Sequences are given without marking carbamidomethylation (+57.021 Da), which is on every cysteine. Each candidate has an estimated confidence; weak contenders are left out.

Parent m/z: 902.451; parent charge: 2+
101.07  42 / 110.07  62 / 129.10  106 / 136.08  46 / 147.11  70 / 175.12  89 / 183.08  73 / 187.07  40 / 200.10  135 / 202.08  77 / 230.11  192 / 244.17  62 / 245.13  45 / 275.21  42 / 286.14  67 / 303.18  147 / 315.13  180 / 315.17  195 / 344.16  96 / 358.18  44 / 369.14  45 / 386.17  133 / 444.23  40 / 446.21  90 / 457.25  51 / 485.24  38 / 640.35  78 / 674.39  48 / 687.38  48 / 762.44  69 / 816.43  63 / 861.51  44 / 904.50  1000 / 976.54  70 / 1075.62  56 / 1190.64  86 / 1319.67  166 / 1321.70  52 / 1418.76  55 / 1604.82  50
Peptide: AQDAVEDVDVSAESIKK (probable, 90%)
Modified residues: none
Cleavages seen: 11 of 16
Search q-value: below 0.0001
From protein: Asr2p (ASR2, A0A1D8PTU7)
Protein's organism: Candida albicans
Annotated peaks:
* 101.07 = imm Q
* 129.10 = y1-H2O+
* 147.11 = y1+
* 183.08 = b2-NH3+
* 200.10 = b2+
* 275.21 = y2+
* 286.14 = int. DAV
* 315.13 = b3+
* 358.18 = a4+
* 369.14 = b4-NH3+
* 386.17 = b4+
* 457.25 = a5+
* 485.24 = b5+
* 762.44 = y7+
* 861.51 = y8+
* 976.54 = y9+
* 1075.62 = y10+
* 1190.64 = y11+
* 1319.67 = y12+
* 1418.76 = y13+
* 1604.82 = y15+

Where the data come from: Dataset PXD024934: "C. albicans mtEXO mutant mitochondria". Species: Candida albicans. Peptides were produced with trypsin as the protease. Mass spectrometer LTQ Orbitrap Elite, fragmentation HCD.